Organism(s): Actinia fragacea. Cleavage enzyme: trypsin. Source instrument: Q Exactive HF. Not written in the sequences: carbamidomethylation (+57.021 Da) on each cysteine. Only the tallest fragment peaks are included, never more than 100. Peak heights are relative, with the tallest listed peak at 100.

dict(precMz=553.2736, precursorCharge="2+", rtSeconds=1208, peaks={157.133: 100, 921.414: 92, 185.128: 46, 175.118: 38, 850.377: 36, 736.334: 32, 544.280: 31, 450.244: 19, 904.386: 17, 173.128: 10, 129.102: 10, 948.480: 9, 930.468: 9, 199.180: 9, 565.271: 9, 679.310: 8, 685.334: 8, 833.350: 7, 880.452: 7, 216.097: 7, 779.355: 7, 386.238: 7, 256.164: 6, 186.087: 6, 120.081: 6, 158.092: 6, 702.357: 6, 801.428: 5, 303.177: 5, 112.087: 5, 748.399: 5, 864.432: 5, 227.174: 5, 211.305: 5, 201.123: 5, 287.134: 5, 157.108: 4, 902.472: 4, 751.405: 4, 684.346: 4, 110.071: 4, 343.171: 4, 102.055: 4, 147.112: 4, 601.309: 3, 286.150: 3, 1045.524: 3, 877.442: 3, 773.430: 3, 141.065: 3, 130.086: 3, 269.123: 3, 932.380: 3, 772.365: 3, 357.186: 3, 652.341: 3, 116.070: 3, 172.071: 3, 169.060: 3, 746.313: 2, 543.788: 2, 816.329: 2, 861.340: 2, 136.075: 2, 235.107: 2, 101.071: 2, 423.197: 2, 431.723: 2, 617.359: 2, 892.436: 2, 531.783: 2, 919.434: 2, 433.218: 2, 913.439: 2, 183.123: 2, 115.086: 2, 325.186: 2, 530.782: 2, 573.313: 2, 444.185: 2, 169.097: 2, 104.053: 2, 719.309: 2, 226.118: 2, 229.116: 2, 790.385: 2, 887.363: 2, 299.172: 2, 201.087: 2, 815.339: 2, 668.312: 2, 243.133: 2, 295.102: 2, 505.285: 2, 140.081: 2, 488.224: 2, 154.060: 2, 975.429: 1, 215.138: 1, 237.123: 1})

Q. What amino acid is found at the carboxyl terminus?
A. It is arginine (R).

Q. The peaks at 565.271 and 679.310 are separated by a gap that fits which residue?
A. Here the gap is 114.039, a match for asparagine (N) with its residue mass of 114.043.

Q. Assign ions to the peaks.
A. y1+ (175.12), y2+ (303.18), y3+ (450.24), y4+ (565.27), y5+ (679.31), y6+ (736.33), y7+ (850.38), y8+ (921.41), b2+ (185.13), b3+ (256.16), y1-H2O+ (157.11), y1-NH3+ (158.09), y2-NH3+ (286.15), y3-NH3+ (433.22), y6-NH3+ (719.31), y7-NH3+ (833.35), y8-NH3+ (904.39), a2+ (157.13), NG internal (172.07), AN internal (186.09), IAN internal (299.17), Imm-Q (101.07), Imm-R-NH3 (112.09), Imm-F (120.08)

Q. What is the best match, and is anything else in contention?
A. AIANGNDFQR
Reliability: high, 99%

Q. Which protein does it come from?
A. Protein disulfide-isomerase (LOC116299976, A0A6P8I7L6, Actinia tenebrosa), residues 1082 to 1091.

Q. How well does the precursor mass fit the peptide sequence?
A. m/z calculated: 553.2729. Resulting error: +1.3 ppm.

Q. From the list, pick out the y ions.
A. y1, y2, y3, y4, y5, y6, y7 and y8.

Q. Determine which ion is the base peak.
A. m/z 157.133 is assigned as a2+, that is, the first 2 residues (AI), charge 1+, minus CO.